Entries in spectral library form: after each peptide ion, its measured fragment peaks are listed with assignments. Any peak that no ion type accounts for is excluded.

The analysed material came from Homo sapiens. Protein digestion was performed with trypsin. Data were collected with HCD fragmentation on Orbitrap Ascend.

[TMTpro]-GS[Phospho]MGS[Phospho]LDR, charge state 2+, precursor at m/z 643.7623
594.77 : 100 precursor-H3PO4^2
175.12 : 39 y1
660.31 : 12 y6-H3PO4
431.26 : 11 b2-H3PO4
403.23 : 8 y3
562.30 : 6 b3-H3PO4
1014.43 : 5 b7-H3PO4
290.15 : 4 y2
529.27 : 4 y5-H3PO4
273.12 : 4 y2-NH3
472.25 : 3 y4-H3PO4
158.09 : 3 y1-NH3
619.32 : 3 b4-H3PO4
Est. probability: 0.99

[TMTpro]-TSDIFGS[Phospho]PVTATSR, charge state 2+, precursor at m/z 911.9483
862.96 : 100 precursor-H3PO4^2
731.40 : 33 y7
994.52 : 20 b7-H3PO4
608.32 : 17 b3
1117.60 : 11 y11-H3PO4
721.40 : 8 b4
1004.51 : 5 y10-H3PO4
175.12 : 5 y1
902.94 : 5 precursor-H2O^2
868.47 : 4 b5
434.24 : 4 y4
535.28 : 4 y5
406.26 : 4 b1
857.44 : 3 y9-H3PO4
713.39 : 3 y7-H2O
363.20 : 3 y3
1319.66 : 3 y13-H3PO4
1190.64 : 2 b9-H3PO4
1215.58 : 2 y11
925.50 : 2 b6
346.17 : 2 y3-NH3
262.15 : 2 y2
Est. probability: 0.99

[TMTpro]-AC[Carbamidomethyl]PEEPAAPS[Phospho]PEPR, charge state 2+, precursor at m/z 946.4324
897.44 : 100 precursor-H3PO4^2
272.17 : 27 y2
498.27 : 20 y4
903.47 : 18 y9-H3PO4
891.42 : 18 b5
664.34 : 16 y6-H3PO4
1130.55 : 15 b8
1258.61 : 14 y12-H3PO4
536.28 : 13 b2
376.25 : 11 b1
255.15 : 8 y2-NH3
1418.64 : 8 y13-H3PO4
1059.51 : 7 b7
1296.62 : 7 b10-H3PO4
762.38 : 6 b4
1032.51 : 5 y10-H3PO4
175.12 : 4 y1
508.29 : 4 a2
348.26 : 3 a1
762.32 : 3 y6
1001.44 : 3 y9
863.43 : 3 a5
1522.72 : 3 b12-H3PO4
305.21 : 2 cleaved tag
Est. probability: 0.99

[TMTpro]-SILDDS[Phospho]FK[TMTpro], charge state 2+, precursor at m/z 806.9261
757.94 : 100 precursor-H3PO4^2
782.44 : 15 y4-H3PO4
733.44 : 14 b4
848.47 : 12 b5
392.25 : 11 b1
598.39 : 9 y2
451.32 : 9 y1
505.33 : 9 b2
667.41 : 8 y3-H3PO4
917.49 : 7 b6-H3PO4
897.46 : 7 y5-H3PO4
618.41 : 6 b3
1010.55 : 6 y6-H3PO4
305.21 : 5 cleaved tag
1064.56 : 5 b7-H3PO4
1123.63 : 4 y7-H3PO4
797.92 : 3 precursor-H2O^2
765.38 : 3 y3
880.42 : 2 y4
477.34 : 2 a2
Est. probability: 0.99

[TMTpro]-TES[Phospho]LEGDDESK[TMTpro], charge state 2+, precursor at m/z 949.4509
900.46 : 100 precursor-H3PO4^2
954.47 : 8 y6
782.42 : 7 y4
667.39 : 7 y3
1133.53 : 6 b8-H3PO4
604.33 : 6 b3-H3PO4
305.21 : 6 cleaved tag
538.35 : 5 y2
535.30 : 5 b2
451.32 : 5 y1
1196.60 : 5 y8
846.45 : 5 b5-H3PO4
1018.50 : 5 b7-H3PO4
406.26 : 4 b1
1265.62 : 4 y9-H3PO4
1083.51 : 4 y7
717.41 : 3 b4-H3PO4
1262.57 : 3 b9-H3PO4
940.45 : 3 precursor-H2O^2
1349.60 : 2 b10-H3PO4
944.43 : 2 b5
1394.66 : 2 y10-H3PO4
Est. probability: 0.99